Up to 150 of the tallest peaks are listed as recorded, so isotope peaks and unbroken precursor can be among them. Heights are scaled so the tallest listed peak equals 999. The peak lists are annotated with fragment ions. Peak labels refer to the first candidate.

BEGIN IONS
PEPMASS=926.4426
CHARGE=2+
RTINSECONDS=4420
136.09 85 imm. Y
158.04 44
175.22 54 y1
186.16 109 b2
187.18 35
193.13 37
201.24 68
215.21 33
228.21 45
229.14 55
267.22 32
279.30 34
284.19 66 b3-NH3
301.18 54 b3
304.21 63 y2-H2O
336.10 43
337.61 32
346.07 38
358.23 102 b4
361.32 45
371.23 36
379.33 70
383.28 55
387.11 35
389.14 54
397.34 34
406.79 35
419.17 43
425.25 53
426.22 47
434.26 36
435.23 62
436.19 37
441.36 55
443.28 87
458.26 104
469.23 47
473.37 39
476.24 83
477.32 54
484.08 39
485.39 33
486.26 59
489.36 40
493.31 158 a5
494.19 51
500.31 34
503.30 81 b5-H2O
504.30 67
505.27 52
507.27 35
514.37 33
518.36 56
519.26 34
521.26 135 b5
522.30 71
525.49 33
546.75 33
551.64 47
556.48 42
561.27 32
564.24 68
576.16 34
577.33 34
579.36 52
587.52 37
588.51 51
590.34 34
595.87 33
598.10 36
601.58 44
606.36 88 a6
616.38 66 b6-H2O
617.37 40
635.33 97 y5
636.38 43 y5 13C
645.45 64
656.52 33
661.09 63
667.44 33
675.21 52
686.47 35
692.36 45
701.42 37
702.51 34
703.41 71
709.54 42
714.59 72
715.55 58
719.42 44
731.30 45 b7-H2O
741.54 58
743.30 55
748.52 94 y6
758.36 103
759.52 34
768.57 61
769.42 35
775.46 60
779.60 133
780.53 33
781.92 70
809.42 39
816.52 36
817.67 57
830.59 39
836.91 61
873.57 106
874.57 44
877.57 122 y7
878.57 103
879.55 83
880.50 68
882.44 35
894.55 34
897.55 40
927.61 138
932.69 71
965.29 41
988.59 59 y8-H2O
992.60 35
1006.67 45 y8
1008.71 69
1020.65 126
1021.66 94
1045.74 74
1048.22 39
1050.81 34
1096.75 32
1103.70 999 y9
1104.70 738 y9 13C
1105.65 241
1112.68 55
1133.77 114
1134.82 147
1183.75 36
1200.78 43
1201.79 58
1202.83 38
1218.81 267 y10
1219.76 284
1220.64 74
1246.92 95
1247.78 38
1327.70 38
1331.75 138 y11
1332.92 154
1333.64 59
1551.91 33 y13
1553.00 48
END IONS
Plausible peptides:
#1 NADGYIDPEELAEIFR - 99%
Modified residues: none | Molecular formula: C82H122N20O29 | Share of listed intensity explained: 34% | Protein match: Troponin C, skeletal muscle (TNNC2, P02585) | Position in protein: 106-121 | Protein's organism: Homo sapiens | Order not fixed by the main ion series: N1-A2, A12-F15

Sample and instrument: Species of origin: Homo sapiens. Conditions of this sample: material: vastus lateralis muscle; clinical group: healthy, physically active; treatment: daily deuterium oxide (D2O) intake; time: day 8 of D2O intake. The protease here was trypsin. Instrument = Q Exactive HF; fragmentation = HCD. MS2 resolution: low (0.5 m/z tolerance).